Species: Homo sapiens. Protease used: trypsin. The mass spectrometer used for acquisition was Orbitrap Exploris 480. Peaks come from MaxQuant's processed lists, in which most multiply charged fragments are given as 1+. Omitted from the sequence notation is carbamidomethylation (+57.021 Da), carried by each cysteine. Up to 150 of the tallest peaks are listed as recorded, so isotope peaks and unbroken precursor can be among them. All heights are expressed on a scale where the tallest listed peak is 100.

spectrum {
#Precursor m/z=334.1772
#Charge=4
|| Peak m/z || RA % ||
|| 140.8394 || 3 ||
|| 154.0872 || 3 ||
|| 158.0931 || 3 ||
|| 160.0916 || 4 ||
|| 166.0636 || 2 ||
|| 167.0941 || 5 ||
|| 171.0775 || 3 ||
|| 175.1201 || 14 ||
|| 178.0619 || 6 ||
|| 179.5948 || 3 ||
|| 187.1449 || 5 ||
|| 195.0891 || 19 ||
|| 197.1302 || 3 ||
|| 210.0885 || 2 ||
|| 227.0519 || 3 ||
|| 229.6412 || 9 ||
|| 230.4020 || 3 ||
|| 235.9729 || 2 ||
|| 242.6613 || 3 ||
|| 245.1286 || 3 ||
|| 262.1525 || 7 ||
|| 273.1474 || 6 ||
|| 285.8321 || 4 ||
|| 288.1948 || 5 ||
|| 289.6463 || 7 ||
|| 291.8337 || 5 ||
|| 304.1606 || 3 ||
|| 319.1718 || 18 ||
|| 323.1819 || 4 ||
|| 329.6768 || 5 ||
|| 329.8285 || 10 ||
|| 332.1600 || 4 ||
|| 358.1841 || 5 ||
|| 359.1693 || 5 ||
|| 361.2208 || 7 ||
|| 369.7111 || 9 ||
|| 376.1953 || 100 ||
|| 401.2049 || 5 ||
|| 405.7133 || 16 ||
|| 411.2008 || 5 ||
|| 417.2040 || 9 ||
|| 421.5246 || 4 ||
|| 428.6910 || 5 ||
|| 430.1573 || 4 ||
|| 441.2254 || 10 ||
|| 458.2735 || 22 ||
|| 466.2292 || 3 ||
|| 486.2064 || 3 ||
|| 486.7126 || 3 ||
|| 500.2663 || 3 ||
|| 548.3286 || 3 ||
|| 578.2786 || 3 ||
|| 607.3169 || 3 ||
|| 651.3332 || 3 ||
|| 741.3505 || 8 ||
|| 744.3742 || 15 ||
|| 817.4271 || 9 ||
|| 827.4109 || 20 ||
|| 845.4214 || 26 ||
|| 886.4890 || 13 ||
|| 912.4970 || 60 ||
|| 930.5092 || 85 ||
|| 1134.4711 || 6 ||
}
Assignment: GHKFHHTIGGSR
Certainty: high, 99%
PTMs: none | Elemental formula: C58H88N22O15 | Monoisotopic mass: 1332.6800 Da | Bond coverage: 9 of 11 | Protein: Large ribosomal subunit protein eL15 (RPL15, P61313) | Protein positions: 177-188
Labelled peaks:
158.0931	y1-NH3
160.0916	y3^2
167.0941	a2
175.1201	y1
179.5948	y4-H2O^2
195.0891	b2
245.1286	y2-NH3
262.1525	y2
304.1606	b5^2
319.1718	y3
323.1819	b3
329.6768	prec-H2O^4
358.1841	b10^3
359.1693	y4-NH3
376.1953	y4
607.3169	b5
744.3742	b6
817.4271	a7
827.4109	b7-H2O
845.4214	b7